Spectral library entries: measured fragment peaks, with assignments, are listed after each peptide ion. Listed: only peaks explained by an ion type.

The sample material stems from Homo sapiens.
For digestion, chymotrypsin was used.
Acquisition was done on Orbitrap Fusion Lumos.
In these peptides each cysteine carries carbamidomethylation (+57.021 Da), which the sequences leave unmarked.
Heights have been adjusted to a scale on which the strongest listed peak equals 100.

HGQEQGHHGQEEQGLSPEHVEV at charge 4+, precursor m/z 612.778
101.071  12 = immonium Q / 102.054  7 = immonium E
110.072  31 = immonium H / 118.086  6 = y_1
186.087  4 = internal-GQ / 195.087  8 = b_2
201.123  6 = internal-LS / 229.118  8 = y_2-H2O
237.134  7 = internal-HV / 258.144  4 = internal-GLS
355.181  11 = y_6++ / 364.164  11 = internal-PEH
366.177  5 = internal-EHV / 398.697  6 = y_7++
451.194  8 = internal-SPEH / 452.191  26 = b_4
456.199  7 = b_8++ / 463.232  11 = internal-PEHV
483.259  10 = y_4 / 494.877  22 = b_13+++
513.885  25 = b_14+++ / 548.737  15 = b_10++
580.597  8 = b_16+++ / 592.271  13 = internal-PEHVE
594.293  4 = y_5-H2O / 604.748  4 = b_11-NH3++
668.777  10 = b_12-H2O++ / 669.270  9 = b_12-NH3++
677.781  47 = b_12++ / 691.341  4 = y_6-H2O
701.643  6 = b_19+++ / 709.356  47 = y_6
732.800  5 = b_13-H2O++ / 733.289  4 = b_13-NH3++
741.810  19 = b_13++ / 756.324  6 = b_7-H2O
761.317  18 = b_14-H2O++ / 761.814  31 = b_14-NH3++
770.321  100 = b_14++ / 774.323  10 = b_7
777.680  5 = b_21+++ / 796.385  48 = y_7
826.856  12 = b_15++ / 861.871  5 = b_16-NH3++
909.466  5 = y_8 / 911.396  7 = b_8
966.486  19 = y_9
Probability correct: 99%

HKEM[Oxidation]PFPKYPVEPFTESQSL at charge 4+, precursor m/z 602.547
101.071  20 = immonium Q / 102.056  23 = immonium E
110.072  17 = immonium H / 120.081  23 = immonium F
132.102  50 = y_1 / 136.076  13 = immonium Y
201.124  18 = y_2-H2O / 219.135  76 = y_2
266.163  9 = b_2 / 326.173  11 = internal-PVE
328.167  38 = internal-PFT-H2O / 329.179  9 = y_3-H2O
346.177  12 = internal-PFT / 393.685  41 = b_6++
424.544  12 = b_10+++ / 475.218  9 = internal-EPFT
500.587  12 = b_12+++ / 532.936  22 = b_13+++
542.235  9 = b_4 / 587.790  16 = b_9++
615.643  9 = b_15+++ / 636.321  6 = b_10++
685.853  25 = b_11++ / 686.357  26 = b_11++ isotope
690.311  6 = internal-PFTESQ / 722.362  7 = b_6-CH4SO
750.373  100 = b_12++ / 786.359  17 = b_6
872.431  22 = b_14++ / 872.935  27 = b_14++ isotope
913.956  11 = b_15-H2O++ / 914.453  17 = b_15-NH3++
922.955  7 = b_15++ / 923.460  10 = b_15++ isotope
987.487  6 = b_16++
Probability correct: 95%

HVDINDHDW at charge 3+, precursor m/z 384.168
110.072  100 = immonium H / 159.092  14 = immonium W
205.100  3 = y_1 / 209.140  45 = a_2
219.129  11 = b_2-H2O / 237.135  48 = b_2
320.123  5 = y_2 / 334.152  51 = b_3-H2O
352.162  58 = b_3 / 368.121  14 = internal-DHD
437.253  9 = a_4 / 457.188  7 = y_3
465.249  9 = b_4 / 482.165  8 = internal-NDHD
572.215  7 = y_4 / 669.232  4 = y_5-NH3
Probability correct: 99%

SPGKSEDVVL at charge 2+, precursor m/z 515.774
102.055  4 = immonium E / 132.102  36 = y_1
157.096  8 = a_2 / 185.092  8 = b_2
186.124  3 = internal-GK / 231.171  24 = y_2
283.176  8 = internal-PGK / 351.158  9 = b_7++
370.208  7 = b_4 / 400.692  10 = b_8++
431.177  3 = internal-SEDV / 568.272  3 = b_6-H2O
586.284  3 = b_6 / 701.311  30 = b_7
772.387  5 = a_8 / 782.363  11 = b_8-H2O
800.379  100 = b_8 / 881.438  2 = b_9-H2O
899.443  18 = b_9
Probability correct: 99%

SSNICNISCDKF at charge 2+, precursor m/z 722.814
120.081  6 = immonium F / 133.043  5 = immonium C(cam)
147.077  12 = a_2 / 157.061  5 = b_2-H2O
166.086  4 = y_1 / 175.071  12 = b_2
183.113  5 = internal-IS-H2O / 200.140  25 = internal-NI-CO
201.124  3 = internal-IS / 202.083  7 = internal-SN
228.135  10 = internal-NI / 244.130  17 = internal-DK
248.071  7 = internal-SC / 261.120  8 = a_3
271.104  10 = b_3-H2O / 272.088  6 = b_3-NH3
274.122  3 = internal-IC / 275.081  10 = internal-CN
276.066  4 = internal-CD / 289.115  43 = b_3
294.182  14 = y_2 / 297.156  3 = internal-SNI-H2O
315.167  3 = internal-SNI / 363.097  11 = internal-SCD
374.205  20 = a_4 / 384.188  4 = b_4-H2O
388.165  18 = internal-NIC / 402.200  19 = b_4
404.160  10 = internal-CDK / 409.208  11 = y_3
475.199  5 = internal-SNIC / 491.194  8 = internal-SCDK
501.252  3 = internal-ICNI / 522.221  3 = y_8++
534.235  3 = a_5 / 562.229  4 = b_5
569.240  20 = y_4 / 638.258  6 = y_5-H2O
656.273  65 = y_5 / 659.244  7 = b_6-NH3
676.280  3 = b_6 / 769.355  17 = y_6
772.336  7 = b_7-NH3 / 789.351  6 = b_7
865.392  3 = y_7-H2O / 866.379  4 = y_7-NH3
883.398  34 = y_7 / 1025.411  6 = y_8-H2O
1026.406  14 = y_8-NH3 / 1043.430  100 = y_8
1156.516  20 = y_9 / 1270.562  8 = y_10
Probability correct: 99%